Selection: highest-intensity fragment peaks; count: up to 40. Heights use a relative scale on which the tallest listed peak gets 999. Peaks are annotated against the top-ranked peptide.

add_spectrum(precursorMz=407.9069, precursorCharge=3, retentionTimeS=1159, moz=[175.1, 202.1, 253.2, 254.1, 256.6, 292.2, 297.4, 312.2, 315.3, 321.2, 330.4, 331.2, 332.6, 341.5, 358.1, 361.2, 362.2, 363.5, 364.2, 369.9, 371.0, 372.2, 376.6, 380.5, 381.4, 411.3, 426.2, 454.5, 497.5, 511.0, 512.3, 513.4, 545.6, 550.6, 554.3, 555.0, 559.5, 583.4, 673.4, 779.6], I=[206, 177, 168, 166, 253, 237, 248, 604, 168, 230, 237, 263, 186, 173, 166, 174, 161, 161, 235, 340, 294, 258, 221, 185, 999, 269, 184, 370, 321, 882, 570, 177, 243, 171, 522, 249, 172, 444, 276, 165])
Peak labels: 175.1 y1; 202.1 b2; 292.2 y5++; 312.2 y2; 315.3 b3; 381.4 y7-H2O++; 411.3 y3; 454.5 y8++; 511.0 y9++; 512.3 y4; 513.4 y4 iso1; 554.3 y10++; 583.4 y5; 779.6 y7
Candidates:
  NSLKPVATVHR (0.99)
Modified residues: none; Theoretical neutral mass: 1220.6990 Da; Precursor error: -0.1 ppm; Matched intensity: 50%; Precursor neutral mass: 1220.699 Da; Order taken from the database: P5-V6

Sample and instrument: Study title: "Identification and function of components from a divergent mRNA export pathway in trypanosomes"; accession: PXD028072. Sample species: Trypanosoma cruzi Dm28c. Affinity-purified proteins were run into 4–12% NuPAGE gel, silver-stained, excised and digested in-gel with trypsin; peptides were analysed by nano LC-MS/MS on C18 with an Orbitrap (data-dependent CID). Proteins were digested with trypsin. Instrument of acquisition: LTQ Orbitrap XL ETD. Fragments were measured at unit resolution, so match them within 0.5 m/z.